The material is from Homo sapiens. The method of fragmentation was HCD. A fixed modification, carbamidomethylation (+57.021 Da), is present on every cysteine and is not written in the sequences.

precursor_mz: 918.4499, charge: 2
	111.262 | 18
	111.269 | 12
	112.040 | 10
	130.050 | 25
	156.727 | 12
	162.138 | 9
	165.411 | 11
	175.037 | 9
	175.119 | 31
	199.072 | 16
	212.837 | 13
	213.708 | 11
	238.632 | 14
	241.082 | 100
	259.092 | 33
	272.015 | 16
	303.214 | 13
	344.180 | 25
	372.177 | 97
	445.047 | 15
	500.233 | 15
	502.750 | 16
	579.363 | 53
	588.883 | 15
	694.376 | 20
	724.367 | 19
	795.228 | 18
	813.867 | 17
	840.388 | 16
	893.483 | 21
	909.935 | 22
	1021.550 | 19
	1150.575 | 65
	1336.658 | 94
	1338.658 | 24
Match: (+42.01)-SELQWEQAQDYLKR
Confidence: 99%
Modified residues: acetylation on the N-terminus
Calculated monoisotopic mass: 1834.8850 Da
Precursor mass error: +0.1 ppm
Intensity explained: 69%
Cleavages seen: 11 of 13
From protein: Matrilysin (MMP7, P09237)
Protein's organism: Homo sapiens
Observed mass: 1834.885 Da
Marked peaks: b2-18 241.082 | b3 372.177 | y10 1336.658 | y9 1150.575 | y4 579.363 | b2 259.092 | y1 175.119 | b1 130.050 | a3 344.180 | p-17^2+ 909.935 | y7 893.483 | y5 694.376 | y8 1021.550 | b4 500.233 | y2 303.214